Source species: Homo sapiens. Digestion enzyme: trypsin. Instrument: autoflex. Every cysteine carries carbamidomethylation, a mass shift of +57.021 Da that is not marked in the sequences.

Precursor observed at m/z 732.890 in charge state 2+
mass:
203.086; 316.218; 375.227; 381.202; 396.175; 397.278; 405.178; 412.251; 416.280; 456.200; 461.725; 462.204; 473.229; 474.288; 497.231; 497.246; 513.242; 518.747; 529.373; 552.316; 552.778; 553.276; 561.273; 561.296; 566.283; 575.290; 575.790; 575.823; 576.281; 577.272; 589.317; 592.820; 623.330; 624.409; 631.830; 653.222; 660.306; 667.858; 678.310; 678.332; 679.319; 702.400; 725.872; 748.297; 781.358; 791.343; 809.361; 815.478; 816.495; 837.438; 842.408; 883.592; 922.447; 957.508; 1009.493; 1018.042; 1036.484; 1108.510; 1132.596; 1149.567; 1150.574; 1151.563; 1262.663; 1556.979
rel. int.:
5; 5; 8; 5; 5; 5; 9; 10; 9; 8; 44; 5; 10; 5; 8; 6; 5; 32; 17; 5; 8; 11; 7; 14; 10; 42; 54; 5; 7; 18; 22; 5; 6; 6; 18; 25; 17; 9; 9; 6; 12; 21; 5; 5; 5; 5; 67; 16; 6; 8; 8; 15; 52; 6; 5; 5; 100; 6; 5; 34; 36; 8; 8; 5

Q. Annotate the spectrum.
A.
y3: 316.218
b6: 577.272
b7: 678.310
b8: 809.361
b8²⁺: 405.178
b9: 922.447
b9²⁺: 461.725
b10: 1036.484
b10²⁺: 518.747
b11: 1149.567
b11²⁺: 575.290
b12: 1262.663
b12²⁺: 631.830
b7-H2O: 660.306
b8-H2O: 791.343
b8-H2O²⁺: 396.175
b11-H2O²⁺: 566.283
b11²⁺+i: 575.790
b11+i: 1150.574

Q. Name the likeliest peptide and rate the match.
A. GHPDVATMLNILAL (firm)

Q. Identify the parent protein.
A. Kinesin light chain 4 (KLC4, Q9NSK0), residues 248 to 261.

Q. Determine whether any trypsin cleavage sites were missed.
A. Missed cleavages: none.

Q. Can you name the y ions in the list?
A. y3.